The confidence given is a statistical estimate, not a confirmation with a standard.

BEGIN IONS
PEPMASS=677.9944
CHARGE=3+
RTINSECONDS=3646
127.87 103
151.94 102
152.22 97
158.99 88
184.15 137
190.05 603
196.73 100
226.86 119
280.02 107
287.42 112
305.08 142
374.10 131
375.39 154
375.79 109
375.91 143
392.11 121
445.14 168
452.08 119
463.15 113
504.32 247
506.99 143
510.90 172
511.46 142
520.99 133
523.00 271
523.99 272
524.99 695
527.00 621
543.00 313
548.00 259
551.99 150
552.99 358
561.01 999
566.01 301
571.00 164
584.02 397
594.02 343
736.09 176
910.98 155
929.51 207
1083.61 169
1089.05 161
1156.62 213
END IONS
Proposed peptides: {"[+42.0106]-M[+15.9949]DSAGQDINLNSPNKGLLS": "90%"}
Calculated mass: 2030.9579 Da | Error: +1.7 ppm
Assignments: 190.05 b1, 305.08 b2, 374.10 b3-H2O, 392.11 b3, 445.14 b4-H2O, 463.15 b4, 929.51 y9, 1156.62 y11

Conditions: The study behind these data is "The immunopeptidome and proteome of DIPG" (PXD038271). The analysed material came from Homo sapiens. Cell pellets lysed in IGEPAL buffer; serial immunoaffinity capture (BB7.2 then W6/32); acid elution, 5 kDa filter, C18 desalting, iRT spike; nanoLC-MS/MS on Q Exactive Plus, DDA, HCD. Digestion: none; peptides measured without protease treatment.